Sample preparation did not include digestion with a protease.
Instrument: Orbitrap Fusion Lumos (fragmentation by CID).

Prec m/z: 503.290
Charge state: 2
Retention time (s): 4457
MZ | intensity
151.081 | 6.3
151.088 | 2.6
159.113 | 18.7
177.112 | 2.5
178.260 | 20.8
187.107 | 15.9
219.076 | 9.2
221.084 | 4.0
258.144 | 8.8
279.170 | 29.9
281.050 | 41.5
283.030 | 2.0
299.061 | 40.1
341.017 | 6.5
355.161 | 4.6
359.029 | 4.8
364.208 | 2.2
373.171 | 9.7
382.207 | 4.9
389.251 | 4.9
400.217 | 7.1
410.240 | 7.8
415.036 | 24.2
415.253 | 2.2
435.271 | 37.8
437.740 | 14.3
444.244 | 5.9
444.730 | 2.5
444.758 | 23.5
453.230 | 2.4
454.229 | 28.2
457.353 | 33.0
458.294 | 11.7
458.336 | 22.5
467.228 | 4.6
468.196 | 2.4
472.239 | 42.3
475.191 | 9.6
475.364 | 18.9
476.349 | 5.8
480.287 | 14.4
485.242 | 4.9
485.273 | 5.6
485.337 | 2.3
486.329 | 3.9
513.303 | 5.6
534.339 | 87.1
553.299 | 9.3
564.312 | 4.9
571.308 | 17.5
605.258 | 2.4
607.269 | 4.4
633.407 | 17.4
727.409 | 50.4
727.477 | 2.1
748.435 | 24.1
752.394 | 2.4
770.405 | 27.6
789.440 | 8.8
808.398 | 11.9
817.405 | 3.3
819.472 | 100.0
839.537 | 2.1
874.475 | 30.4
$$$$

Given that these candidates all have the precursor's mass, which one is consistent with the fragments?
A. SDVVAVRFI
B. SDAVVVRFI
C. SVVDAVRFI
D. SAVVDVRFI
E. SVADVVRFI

E, which is SVADVVRFI. Matched b and y fragment ions: 9 for A, 11 for B, 12 for C, 11 for D and 16 for E.

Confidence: 99%
Annotation:
m/z 279.17: y2
m/z 435.27: y3
m/z 534.34: y4
m/z 633.41: y5
m/z 748.44: y6
m/z 819.47: y7
m/z 410.24: y7++
m/z 187.11: b2
m/z 258.14: b3
m/z 373.17: b4
m/z 472.24: b5
m/z 571.31: b6
m/z 727.41: b7
m/z 364.21: b7++
m/z 874.48: b8
m/z 437.74: b8++
m/z 355.16: b4-H2O
m/z 454.23: b5-H2O
m/z 553.30: b6-H2O
m/z 159.11: a2
m/z 444.24: a5